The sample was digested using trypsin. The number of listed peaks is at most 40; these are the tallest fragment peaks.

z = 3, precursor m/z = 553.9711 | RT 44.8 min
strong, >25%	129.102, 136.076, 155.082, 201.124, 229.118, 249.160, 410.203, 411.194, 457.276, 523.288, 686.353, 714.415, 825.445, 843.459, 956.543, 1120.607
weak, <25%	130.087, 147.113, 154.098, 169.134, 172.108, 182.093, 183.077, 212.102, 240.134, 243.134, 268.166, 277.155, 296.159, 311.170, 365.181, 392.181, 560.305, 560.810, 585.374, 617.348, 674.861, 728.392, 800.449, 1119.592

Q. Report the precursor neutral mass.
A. 1658.891 Da, the result of (m/z minus 1.00728) times 3.

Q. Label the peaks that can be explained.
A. {"457.28": "y4", "136.08": "imm(Y)", "843.46": "y7", "956.54": "y8", "523.29": "b5-H2O", "686.35": "b6-H2O", "410.20": "b4-H2O", "249.16": "int(IY-CO)", "714.42": "y6", "129.10": "y1-H2O", "201.12": "int(LD-CO)", "229.12": "int(LD)", "825.45": "y7-H2O", "277.16": "int(IY)", "585.37": "y5", "147.11": "y1", "392.18": "int(DIY)", "172.11": "a2", "182.09": "b2-H2O", "130.09": "y1-NH3", "311.17": "int(PNV)", "296.16": "b3-NH3", "212.10": "int(PN)", "243.13": "int(LE)", "183.08": "b2-NH3", "560.31": "y9++"}

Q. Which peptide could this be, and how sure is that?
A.
1. QALDIYLEEKPNVK	near certain, 99%

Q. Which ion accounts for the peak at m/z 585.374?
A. For m/z 585.374, the assignment is y5: the last 5 residues (KPNVK), charge 1+.

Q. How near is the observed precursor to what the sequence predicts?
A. m/z (calc) = 553.9699; error = +2.1 ppm.